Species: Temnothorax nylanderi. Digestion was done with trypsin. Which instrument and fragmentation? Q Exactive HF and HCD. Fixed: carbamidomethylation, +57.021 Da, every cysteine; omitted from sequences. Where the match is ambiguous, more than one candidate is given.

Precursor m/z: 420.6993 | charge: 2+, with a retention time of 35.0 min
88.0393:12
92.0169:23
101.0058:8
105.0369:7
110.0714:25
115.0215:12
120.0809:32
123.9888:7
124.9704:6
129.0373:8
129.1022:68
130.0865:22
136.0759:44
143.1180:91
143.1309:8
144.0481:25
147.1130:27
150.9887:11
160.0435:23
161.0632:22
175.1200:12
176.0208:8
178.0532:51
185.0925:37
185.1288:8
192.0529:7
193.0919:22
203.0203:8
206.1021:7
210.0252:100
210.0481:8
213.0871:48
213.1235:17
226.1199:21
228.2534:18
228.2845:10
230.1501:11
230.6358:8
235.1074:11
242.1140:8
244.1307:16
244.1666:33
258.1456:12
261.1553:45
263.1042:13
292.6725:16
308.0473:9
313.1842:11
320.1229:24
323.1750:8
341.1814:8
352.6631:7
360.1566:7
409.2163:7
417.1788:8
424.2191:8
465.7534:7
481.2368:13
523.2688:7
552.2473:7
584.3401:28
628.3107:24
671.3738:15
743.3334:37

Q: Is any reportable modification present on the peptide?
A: No, none.

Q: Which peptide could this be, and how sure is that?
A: PDFGYNK, 99%

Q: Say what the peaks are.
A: 129.1022 y1-H2O; 213.0871 b2; 261.1553 y2; 136.0759 Y immonium; 743.3334 y6; 185.0925 a2; 120.0809 F immonium; 147.1130 y1; 320.1229 int DFG; 628.3107 y5; 130.0865 y1-NH3; 244.1307 y2-NH3; 481.2368 y4; 88.0393 D immonium; 424.2191 y3; 417.1788 b4; 360.1566 b3

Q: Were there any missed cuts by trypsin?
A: None.

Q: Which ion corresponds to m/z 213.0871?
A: You are looking at b2 at m/z 213.0871, which corresponds to the first 2 residues (PD), charge 1+.

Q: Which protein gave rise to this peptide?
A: Apolipophorins (LOC112453878, A0A6J1PMU0, Temnothorax curvispinosus), residues 2435 to 2441 (shared; other genes: 1).